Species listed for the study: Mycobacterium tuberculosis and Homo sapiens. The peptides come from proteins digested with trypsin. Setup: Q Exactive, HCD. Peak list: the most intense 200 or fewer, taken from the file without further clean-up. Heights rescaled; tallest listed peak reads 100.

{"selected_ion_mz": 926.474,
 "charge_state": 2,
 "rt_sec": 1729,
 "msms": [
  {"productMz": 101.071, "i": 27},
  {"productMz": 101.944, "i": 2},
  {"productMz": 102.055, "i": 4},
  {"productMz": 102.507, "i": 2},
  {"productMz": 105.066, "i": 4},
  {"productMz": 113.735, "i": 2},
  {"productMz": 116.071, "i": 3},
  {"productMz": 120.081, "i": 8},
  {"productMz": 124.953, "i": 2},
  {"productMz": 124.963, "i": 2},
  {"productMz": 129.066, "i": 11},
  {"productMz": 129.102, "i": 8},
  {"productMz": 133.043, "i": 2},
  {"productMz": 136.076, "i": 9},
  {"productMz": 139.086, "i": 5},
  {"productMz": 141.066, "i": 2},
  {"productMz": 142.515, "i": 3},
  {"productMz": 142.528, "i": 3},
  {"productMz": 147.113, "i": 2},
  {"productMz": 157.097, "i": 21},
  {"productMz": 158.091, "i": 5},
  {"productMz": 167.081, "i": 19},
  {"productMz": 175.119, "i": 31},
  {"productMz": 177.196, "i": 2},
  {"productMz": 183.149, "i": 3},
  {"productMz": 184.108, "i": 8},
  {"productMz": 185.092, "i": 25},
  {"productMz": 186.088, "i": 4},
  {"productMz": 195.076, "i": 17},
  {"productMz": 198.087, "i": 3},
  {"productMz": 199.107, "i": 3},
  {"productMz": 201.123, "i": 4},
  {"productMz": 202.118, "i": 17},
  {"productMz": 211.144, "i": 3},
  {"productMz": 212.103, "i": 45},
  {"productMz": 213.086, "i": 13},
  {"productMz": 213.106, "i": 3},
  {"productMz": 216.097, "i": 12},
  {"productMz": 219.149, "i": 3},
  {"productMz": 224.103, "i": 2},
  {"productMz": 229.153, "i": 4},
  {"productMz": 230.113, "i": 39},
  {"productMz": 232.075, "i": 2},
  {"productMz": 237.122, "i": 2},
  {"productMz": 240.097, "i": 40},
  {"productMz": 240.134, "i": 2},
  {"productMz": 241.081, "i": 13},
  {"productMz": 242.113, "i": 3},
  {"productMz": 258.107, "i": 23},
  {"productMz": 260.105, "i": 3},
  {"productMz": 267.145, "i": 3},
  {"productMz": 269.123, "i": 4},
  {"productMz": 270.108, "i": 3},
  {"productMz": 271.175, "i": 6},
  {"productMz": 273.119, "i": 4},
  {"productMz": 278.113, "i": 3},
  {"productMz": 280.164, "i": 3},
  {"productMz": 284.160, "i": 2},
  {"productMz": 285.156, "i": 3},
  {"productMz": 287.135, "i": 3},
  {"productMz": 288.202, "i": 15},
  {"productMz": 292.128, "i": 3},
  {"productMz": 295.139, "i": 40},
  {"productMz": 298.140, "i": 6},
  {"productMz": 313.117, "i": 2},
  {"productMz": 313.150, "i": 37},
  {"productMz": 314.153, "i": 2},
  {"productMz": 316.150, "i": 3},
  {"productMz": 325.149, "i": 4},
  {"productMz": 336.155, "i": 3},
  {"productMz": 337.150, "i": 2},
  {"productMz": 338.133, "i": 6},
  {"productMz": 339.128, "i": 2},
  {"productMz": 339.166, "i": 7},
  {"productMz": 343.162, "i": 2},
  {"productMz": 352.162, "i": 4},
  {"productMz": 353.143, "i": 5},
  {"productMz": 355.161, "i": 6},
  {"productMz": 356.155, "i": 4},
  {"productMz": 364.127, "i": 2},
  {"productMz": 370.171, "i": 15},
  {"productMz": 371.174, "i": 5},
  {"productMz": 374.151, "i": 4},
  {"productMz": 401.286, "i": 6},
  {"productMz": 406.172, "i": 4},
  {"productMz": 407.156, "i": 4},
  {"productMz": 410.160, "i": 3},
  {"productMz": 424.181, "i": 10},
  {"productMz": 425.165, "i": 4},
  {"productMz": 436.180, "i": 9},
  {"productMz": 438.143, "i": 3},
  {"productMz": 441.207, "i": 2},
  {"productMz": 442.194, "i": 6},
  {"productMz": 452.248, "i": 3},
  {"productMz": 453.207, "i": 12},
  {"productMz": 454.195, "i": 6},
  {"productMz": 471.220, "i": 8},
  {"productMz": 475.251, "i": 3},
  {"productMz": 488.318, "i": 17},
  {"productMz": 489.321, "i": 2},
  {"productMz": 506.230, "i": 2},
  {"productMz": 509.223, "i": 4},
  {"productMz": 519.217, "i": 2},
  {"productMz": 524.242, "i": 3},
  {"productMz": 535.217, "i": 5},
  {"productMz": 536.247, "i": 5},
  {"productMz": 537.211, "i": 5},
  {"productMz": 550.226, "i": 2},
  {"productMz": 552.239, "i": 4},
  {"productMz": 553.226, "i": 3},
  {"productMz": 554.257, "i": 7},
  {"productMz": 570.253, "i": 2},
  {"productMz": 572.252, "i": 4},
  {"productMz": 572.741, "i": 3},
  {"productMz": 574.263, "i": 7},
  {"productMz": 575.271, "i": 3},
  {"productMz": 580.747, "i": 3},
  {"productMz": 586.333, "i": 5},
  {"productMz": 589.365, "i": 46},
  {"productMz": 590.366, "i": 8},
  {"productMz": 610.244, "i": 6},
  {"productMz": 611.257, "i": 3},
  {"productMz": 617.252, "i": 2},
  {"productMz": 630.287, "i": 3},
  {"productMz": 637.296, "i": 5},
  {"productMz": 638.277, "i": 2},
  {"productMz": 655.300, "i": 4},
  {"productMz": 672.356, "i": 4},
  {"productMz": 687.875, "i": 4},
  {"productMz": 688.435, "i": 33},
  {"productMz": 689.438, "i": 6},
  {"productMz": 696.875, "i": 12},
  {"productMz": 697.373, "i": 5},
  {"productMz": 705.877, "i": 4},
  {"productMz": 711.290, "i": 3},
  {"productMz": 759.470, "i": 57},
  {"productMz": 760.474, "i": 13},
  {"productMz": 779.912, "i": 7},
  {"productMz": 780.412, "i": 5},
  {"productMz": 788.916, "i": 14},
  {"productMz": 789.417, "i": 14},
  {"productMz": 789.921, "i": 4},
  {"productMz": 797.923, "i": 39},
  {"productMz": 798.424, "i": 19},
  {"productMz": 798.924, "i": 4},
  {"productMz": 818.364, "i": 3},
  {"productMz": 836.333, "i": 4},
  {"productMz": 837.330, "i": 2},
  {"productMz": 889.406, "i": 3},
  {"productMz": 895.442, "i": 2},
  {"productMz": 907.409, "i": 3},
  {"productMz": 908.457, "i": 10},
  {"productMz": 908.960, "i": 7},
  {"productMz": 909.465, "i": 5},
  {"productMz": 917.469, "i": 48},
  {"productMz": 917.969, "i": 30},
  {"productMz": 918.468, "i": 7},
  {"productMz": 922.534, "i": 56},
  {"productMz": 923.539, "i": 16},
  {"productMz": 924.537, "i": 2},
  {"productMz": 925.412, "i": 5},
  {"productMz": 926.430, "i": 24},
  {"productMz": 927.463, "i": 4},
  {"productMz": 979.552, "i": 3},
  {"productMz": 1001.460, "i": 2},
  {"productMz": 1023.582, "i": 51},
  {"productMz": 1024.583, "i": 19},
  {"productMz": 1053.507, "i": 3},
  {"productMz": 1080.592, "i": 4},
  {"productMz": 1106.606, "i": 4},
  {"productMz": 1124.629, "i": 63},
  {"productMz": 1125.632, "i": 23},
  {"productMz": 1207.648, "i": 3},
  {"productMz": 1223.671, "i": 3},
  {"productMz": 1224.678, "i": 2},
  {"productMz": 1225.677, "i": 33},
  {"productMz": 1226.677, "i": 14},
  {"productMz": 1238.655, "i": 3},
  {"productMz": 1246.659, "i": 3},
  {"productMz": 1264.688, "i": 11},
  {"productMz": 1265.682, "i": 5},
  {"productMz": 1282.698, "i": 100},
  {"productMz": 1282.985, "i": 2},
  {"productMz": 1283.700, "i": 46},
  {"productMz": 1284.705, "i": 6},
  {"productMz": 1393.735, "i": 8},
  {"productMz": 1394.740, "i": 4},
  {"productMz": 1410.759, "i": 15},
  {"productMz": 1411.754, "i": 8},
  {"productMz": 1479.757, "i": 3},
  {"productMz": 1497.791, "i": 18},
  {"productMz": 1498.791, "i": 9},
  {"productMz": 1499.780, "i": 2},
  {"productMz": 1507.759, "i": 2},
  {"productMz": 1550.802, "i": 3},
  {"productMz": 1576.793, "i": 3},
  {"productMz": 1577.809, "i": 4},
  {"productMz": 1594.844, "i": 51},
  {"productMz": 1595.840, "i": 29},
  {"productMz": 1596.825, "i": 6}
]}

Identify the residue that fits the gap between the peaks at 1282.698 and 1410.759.
They sit 128.061 apart, and that matches glutamine (Q) (residue mass 128.059).

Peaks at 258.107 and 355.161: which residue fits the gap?
Difference 97.054, in line with proline (P) (residue mass 97.053).

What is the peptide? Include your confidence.
* QEPSQGTTTYAVTSILR, firm

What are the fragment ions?
1282.698 y12+, 1124.629 y10+, 759.470 y7+, 922.534 y8+, 1594.844 y15+, 1023.582 y9+, 917.469 precursor-H2O++, 1283.700 y12+ isotope, 589.365 y5+, 240.097 b2-H2O+, 295.139 int. PSQ-H2O, 797.923 y15++, 230.113 a2+, 313.150 int. PSQ, 688.435 y6+, 1225.677 y11+, 175.119 y1+, 917.969 precursor-H2O++ isotope, 1595.840 y15+ isotope, 101.071 a1+, 185.092 int. PS, 258.107 b2+, 1125.632 y10+ isotope, 157.097 int. PS-CO, 798.424 y15++ isotope, 1024.583 y9+ isotope, 167.081 int. PS-H2O, 1497.791 y14+, 488.318 y4+, 923.539 y8+ isotope, 1410.759 y13+, 370.171 int. PSQG, 288.202 y2+, 1226.677 y11+ isotope, 789.417 y15-H2O++ isotope, 788.916 y15-H2O++, 760.474 y7+ isotope, 241.081 b2-NH3+, 696.875 y13-H2O++, 216.097 int. SQ, 1264.688 y12-H2O+, 424.181 b4-H2O+, 136.076 imm. Y, 1498.791 y14+ isotope, 471.220 int. PSQGT, 1411.754 y13+ isotope, 1393.735 y13-NH3+, 590.366 y5+ isotope, 918.468 precursor-H2O++ 2nd isotope, 610.244 b6-NH3+, 442.194 b4+, 1284.705 y12+ 2nd isotope, 338.133 b3-NH3+, 401.286 y3+, 689.438 y6+ isotope, 355.161 b3+, 271.175 y2-NH3+, 1265.682 y12-H2O+ isotope, 371.174 int. PSQG isotope, 158.091 y1-NH3+, 697.373 y13-H2O++ isotope, 102.055 imm. E, 273.119 int. SQG, 269.123 int. QGT-H2O, 1577.809 y15-NH3+, 425.165 b4-NH3+, 1394.740 y13-NH3+ isotope, 552.239 b5-H2O+, 789.921 y15-H2O++ 2nd isotope, 186.088 int. QG, 201.123 int. VT, 798.924 y15++ 2nd isotope, 705.877 y13++, 553.226 b5-NH3+, 711.290 b7-NH3+, 287.135 int. QGT, 336.155 int. TYA, 198.087 int. SQ-H2O, 314.153 int. PSQ isotope, 337.150 b3-H2O+, 570.253 b5+, 489.321 y4+ isotope, 924.537 y8+ 2nd isotope

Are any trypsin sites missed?
None.